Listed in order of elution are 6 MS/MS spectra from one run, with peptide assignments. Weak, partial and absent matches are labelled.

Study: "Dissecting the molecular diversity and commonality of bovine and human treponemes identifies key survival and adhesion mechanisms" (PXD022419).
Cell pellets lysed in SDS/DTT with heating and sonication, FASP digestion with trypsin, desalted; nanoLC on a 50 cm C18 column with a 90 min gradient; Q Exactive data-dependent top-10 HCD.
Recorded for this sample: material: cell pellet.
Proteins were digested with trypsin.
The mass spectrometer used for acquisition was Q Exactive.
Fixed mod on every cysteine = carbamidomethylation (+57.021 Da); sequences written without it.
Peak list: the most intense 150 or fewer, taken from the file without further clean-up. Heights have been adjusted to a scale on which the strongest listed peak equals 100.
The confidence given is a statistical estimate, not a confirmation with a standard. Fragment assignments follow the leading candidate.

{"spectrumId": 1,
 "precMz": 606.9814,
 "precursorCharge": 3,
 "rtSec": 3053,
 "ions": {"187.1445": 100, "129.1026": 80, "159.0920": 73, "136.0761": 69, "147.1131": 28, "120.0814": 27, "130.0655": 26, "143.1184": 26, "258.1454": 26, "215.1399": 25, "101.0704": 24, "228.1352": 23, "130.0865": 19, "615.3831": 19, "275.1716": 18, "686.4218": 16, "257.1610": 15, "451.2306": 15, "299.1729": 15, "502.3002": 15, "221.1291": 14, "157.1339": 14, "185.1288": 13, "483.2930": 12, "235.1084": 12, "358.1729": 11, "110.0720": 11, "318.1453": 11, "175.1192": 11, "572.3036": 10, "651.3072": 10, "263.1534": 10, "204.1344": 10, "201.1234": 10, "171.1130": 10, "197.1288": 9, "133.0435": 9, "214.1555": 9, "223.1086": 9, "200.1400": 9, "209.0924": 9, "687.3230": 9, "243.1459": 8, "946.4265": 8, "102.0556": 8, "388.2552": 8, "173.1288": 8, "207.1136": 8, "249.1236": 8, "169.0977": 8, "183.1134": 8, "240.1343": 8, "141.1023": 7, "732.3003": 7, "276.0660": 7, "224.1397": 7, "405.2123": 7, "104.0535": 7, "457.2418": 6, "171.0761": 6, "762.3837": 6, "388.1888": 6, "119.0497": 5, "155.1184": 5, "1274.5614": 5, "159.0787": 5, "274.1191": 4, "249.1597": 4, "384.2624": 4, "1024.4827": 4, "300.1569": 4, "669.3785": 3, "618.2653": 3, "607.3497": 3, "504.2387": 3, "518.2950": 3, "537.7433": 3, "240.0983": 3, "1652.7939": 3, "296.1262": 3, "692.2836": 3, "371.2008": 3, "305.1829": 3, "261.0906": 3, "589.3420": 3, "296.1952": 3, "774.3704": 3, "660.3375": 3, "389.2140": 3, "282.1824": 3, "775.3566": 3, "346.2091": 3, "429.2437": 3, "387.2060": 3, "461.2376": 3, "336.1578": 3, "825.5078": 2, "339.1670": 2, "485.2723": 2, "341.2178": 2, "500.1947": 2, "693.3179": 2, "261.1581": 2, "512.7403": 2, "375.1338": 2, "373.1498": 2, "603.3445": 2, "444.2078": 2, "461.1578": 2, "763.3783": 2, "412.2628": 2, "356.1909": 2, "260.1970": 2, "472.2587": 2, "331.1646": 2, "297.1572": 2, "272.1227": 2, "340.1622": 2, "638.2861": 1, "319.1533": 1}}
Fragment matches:
187.1445 → a2
129.1026 → y1-H2O
159.0920 → W immonium
147.1131 → y1
258.1454 → y2-NH3
215.1399 → b2
101.0704 → Q immonium
130.0865 → y1-NH3
615.3831 → y5
275.1716 → y2
686.4218 → y6
257.1610 → y2-H2O
299.1729 → ALN internal
502.3002 → y4
358.1729 → NKD internal
572.3036 → b5
197.1288 → b2-H2O
133.0435 → C(cam) immonium
946.4265 → b8
388.2552 → y3
457.2418 → NKDV internal
485.2723 → y4-NH3
341.2178 → LNI internal
375.1338 → DVC internal
373.1498 → DWA internal
356.1909 → NIQ internal
ID: TLNKDVCDWALNIQK via the M+1 peak
ID confidence: very strong
Chemical formula: C79H128N22O25S
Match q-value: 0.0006
Order not shown by the fragments: T1-L2, N3-D5, V6-D8

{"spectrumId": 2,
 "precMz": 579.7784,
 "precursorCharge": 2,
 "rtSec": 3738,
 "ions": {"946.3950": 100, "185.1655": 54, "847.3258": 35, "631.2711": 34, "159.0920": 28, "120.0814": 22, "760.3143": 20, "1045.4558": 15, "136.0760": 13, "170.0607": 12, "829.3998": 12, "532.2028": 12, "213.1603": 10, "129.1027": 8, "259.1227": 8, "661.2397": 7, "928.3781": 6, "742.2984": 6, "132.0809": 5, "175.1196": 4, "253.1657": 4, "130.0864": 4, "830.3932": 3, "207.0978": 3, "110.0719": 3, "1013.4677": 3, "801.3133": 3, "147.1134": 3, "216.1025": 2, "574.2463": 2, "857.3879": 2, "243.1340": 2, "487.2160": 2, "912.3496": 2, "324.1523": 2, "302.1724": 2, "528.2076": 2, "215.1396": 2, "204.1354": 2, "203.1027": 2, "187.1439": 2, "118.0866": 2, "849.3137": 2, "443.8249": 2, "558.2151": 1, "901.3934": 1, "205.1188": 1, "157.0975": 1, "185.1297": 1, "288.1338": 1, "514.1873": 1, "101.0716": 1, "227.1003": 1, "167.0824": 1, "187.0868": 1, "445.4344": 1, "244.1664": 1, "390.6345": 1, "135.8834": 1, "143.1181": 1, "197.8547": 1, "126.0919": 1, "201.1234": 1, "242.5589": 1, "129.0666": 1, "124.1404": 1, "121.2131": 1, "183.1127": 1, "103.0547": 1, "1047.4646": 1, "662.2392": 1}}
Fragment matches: -
ID: no peptide assigned

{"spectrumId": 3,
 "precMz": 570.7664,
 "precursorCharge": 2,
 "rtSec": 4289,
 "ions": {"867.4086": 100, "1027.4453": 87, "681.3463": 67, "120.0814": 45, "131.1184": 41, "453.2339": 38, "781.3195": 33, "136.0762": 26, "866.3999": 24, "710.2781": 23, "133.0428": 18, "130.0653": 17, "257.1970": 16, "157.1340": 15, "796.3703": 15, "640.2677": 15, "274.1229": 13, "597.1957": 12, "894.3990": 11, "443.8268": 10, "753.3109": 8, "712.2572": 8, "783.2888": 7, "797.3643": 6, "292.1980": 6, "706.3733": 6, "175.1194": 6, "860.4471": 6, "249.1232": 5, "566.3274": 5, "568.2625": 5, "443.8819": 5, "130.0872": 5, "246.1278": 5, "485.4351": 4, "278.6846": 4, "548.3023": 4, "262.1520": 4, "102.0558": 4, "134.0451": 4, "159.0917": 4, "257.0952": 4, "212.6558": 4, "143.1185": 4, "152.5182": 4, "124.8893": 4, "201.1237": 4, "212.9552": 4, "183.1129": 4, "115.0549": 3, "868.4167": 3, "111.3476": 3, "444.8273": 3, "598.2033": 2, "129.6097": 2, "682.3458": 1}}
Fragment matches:
867.4086 → y8
1027.4453 → y9
681.3463 → y6
781.3195 → b7
710.2781 → b6
133.0428 → C(cam) immonium
796.3703 → y7
274.1229 → b2
894.3990 → b8
568.2625 → y5
246.1278 → a2
134.0451 → C(cam) immonium M+1
868.4167 → y8 M+1
682.3458 → y6 M+1
ID: ICADLDALLD plus a sodium ion in place of a proton (+21.982 Da), site not determined
ID confidence: strong

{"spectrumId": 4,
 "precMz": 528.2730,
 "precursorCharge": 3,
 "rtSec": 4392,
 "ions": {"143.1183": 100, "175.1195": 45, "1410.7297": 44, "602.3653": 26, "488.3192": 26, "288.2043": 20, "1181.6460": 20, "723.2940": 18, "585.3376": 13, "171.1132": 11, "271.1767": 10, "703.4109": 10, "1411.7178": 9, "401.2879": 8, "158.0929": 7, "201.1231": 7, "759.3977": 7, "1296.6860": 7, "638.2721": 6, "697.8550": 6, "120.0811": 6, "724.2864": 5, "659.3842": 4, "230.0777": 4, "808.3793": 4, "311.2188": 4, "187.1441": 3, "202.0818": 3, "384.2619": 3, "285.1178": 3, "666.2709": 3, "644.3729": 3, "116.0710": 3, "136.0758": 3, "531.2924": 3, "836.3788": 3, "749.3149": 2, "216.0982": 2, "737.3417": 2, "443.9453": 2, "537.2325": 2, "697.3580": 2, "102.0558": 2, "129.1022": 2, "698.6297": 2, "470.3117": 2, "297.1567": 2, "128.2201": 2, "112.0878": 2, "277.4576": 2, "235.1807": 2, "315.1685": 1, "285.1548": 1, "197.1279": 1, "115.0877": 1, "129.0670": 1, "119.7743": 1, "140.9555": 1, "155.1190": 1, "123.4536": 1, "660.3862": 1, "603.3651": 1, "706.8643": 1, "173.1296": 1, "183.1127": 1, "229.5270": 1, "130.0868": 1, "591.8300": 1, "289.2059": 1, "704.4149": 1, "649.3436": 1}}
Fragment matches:
143.1183 → a2
175.1195 → y1
602.3653 → y5
488.3192 → y4
288.2043 → y2
585.3376 → y5-NH3
171.1132 → b2
271.1767 → y2-NH3
703.4109 → y6
401.2879 → y3
158.0929 → y1-NH3
201.1231 → SL internal
638.2721 → a6
697.8550 → y12-H2O++
202.0818 → NS internal
384.2619 → y3-NH3
666.2709 → b6
749.3149 → b7-H2O
216.0982 → TN internal
537.2325 → b5
102.0558 → E immonium
470.3117 → y4-H2O
297.1567 → NSL-H2O internal
112.0878 → R-NH3 immonium
315.1685 → NSL internal
285.1548 → b3
603.3651 → y5 M+1
173.1296 → SL-CO internal
183.1127 → SL-H2O internal
289.2059 → y2 M+1
704.4149 → y6 M+1
ID: GINDLETLTNSLLR, carrying an aluminium ion in place of three protons (+23.958 Da) at an undetermined site
ID confidence: strong

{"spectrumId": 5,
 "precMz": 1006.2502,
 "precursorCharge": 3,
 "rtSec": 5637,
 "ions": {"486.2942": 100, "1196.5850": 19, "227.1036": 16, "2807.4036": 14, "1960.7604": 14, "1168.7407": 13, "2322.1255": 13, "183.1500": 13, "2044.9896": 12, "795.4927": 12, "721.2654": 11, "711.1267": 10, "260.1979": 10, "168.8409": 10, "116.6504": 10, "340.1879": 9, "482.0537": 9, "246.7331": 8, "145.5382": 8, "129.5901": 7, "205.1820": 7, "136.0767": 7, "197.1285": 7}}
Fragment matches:
486.2942 → y4
1196.5850 → b11
227.1036 → PE internal
795.4927 → y7
260.1979 → y2
340.1879 → EPL internal
136.0767 → Y immonium
197.1285 → PV internal
ID: AHTIGVYPEVEPLIGLSFLALPVIPELK via the M+1 peak
ID confidence: weak

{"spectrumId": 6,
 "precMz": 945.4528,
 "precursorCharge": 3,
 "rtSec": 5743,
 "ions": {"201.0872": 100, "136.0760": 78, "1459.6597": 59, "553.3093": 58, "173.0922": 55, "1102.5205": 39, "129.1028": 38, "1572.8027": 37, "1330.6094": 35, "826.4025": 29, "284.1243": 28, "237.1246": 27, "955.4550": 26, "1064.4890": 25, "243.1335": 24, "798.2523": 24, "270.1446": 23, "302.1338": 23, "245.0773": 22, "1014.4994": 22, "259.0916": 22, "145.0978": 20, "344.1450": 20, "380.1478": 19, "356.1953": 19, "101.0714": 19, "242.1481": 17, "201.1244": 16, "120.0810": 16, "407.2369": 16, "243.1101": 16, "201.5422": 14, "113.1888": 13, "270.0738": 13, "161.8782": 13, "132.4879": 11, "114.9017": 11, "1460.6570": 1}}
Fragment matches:
201.0872 → b2
136.0760 → Y immonium
1459.6597 → y12
553.3093 → y4
173.0922 → a2
1102.5205 → y9
1330.6094 → y11
826.4025 → y7
284.1243 → b3-H2O
955.4550 → y8
243.1335 → LE internal
302.1338 → b3
245.0773 → DE internal
259.0916 → EE internal
344.1450 → DEV internal
380.1478 → TYD internal
356.1953 → IQN internal
101.0714 → Q immonium
242.1481 → IQ internal
120.0810 → F immonium
243.1101 → QN internal
1460.6570 → y12 M+1
ID: AETYDEVIQNVLEEVFESADKYSR
ID confidence: strong
Chemical formula: C124H188N30O46
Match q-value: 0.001
Order not shown by the fragments: A1-E2, Y4-L12, E14-V15, S18-D20, K21-R24